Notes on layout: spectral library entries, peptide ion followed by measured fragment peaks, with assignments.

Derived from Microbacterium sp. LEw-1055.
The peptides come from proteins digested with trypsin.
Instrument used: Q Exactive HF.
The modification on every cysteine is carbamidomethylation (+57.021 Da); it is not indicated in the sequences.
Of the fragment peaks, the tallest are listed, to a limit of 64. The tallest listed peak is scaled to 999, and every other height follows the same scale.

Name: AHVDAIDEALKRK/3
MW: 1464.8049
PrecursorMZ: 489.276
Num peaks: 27
102.055 164 imm. E
110.071 572 imm. H
129.102 260 y1-H2O
136.076 50
136.087 251
157.134 73
166.061 207
175.119 215
181.108 262 a2
192.077 403
209.104 999 b2
213.238 204
215.103 226 int. VD
237.135 55 int. HV
245.077 51 int. DE
286.139 191 int. VDA
286.188 47 y2-NH3
303.214 78 y2
308.171 85 b3
423.199 56 b4
431.309 191 y3
494.236 160 b5
544.394 64 y4
615.426 98 y5
731.405 64
744.469 58 y6
859.495 193 y7
Estimated probability: 99%

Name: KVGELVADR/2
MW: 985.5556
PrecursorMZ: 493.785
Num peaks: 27
70.066 25
72.082 57 imm. V
77.685 12
84.081 999 imm. K-NH3
86.097 18 imm. L/I
101.108 59 a1
112.087 15 imm. R-NH3
129.102 890
158.093 16 y1-NH3
175.119 290 y1
183.150 147
200.176 24 a2
210.161 26 b2-H2O
213.371 13
213.389 26
228.172 14 b2
273.118 20 y2-NH3
286.141 21 int. VGE
300.156 43 int. GEL
344.157 25 y3-NH3
361.183 50 y3
399.223 20 int. VGEL
460.251 49 y4
573.338 64 y5
759.401 199 y7
858.461 131 y8
859.476 22
Estimated probability: 99%